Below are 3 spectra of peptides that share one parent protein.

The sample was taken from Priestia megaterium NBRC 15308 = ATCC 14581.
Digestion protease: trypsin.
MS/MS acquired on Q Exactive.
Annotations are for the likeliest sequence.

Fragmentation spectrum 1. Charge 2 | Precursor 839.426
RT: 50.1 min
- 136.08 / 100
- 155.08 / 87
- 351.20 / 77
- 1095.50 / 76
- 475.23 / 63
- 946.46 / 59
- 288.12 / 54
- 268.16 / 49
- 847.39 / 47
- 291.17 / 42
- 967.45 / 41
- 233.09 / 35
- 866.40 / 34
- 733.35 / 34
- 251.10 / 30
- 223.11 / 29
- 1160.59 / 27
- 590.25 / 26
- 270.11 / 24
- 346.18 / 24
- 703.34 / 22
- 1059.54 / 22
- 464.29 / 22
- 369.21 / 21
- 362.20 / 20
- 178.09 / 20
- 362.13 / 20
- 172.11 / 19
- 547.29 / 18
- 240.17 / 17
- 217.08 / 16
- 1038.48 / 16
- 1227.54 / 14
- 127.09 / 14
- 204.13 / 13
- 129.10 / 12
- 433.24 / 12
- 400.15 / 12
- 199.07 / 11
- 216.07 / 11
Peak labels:
129.10  y1-H2O
136.08  immonium Y
204.13  y2
223.11  a2
233.09  b2-H2O
251.10  b2
268.16  int PGL
291.17  y3
362.20  y4
369.21  int PGLT
433.24  y5
547.29  y6
733.35  y8
847.39  y9
946.46  y10
1059.54  y11
1160.59  y12
Rank 1: YSPGLTIVNGENAASGK, 0.99
Probable second peptide in the scan: YSEAMGATYLDENGR, charge 2, m/z 838.86; its peaks: y3 346.18, y4 475.23, y5 590.25, y6 703.34, y7 866.40, y8 967.45, y9 1038.48, y10 1095.50

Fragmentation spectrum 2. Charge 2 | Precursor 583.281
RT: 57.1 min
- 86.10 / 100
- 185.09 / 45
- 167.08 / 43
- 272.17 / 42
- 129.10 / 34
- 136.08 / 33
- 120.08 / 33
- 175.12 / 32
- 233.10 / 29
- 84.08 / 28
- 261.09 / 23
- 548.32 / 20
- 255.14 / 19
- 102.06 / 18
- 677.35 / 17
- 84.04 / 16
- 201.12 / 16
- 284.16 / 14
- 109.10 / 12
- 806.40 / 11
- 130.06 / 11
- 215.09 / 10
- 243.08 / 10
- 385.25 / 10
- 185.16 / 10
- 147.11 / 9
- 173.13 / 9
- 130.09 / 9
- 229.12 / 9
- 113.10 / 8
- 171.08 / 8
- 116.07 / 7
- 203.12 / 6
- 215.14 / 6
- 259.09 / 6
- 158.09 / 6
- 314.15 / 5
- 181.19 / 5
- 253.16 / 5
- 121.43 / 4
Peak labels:
84.04  immonium E-H2O
86.10  immonium L/I
102.06  a1
136.08  immonium Y
158.09  y1-NH3
175.12  y1
201.12  int VE-CO
229.12  int VE
233.10  a2
243.08  b2-H2O
255.14  y2-NH3
259.09  int EE
261.09  b2
272.17  y2
385.25  y3
548.32  y4
677.35  y5
806.40  y6
Rank 1: EMVEEYLPR, 0.99

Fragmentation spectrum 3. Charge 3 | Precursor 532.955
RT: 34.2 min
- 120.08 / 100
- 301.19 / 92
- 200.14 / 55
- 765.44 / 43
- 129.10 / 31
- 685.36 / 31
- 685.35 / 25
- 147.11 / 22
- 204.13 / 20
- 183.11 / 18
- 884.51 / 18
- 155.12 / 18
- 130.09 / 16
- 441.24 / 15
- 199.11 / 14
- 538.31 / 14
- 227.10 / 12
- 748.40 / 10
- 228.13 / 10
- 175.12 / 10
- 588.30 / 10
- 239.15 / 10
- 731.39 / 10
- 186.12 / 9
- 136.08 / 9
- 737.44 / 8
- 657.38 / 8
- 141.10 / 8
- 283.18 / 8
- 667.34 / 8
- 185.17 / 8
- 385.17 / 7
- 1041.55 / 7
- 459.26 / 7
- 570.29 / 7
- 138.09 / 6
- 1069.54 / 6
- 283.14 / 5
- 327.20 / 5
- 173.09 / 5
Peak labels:
120.08  immonium F
129.10  y1-H2O
130.09  y1-NH3
147.11  y1
186.12  y2-H2O
199.11  int TP
200.14  a2
204.13  y2
227.10  int PE
228.13  b2
283.14  int PAN
283.18  y3-H2O
301.19  y3
327.20  b3
385.17  int PEGT
441.24  y5-H2O
459.26  y5
570.29  y6-H2O
588.30  y6
667.34  y7-H2O
685.35  y7
685.36  y13(2+)
737.44  a7
748.40  b7-NH3
765.44  b7
Rank 1: NLVRPANFPEGTPGK, 0.99

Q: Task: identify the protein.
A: YmdB-like family protein (BG04_1034, A0A0B6AEQ0).

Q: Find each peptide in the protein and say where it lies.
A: EMVEEYLPR (16-24), YSPGLTIVNGENAASGK (29-45), NLVRPANFPEGTPGK (84-98).

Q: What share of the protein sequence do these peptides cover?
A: 15% of the protein: 41 of 265 residues.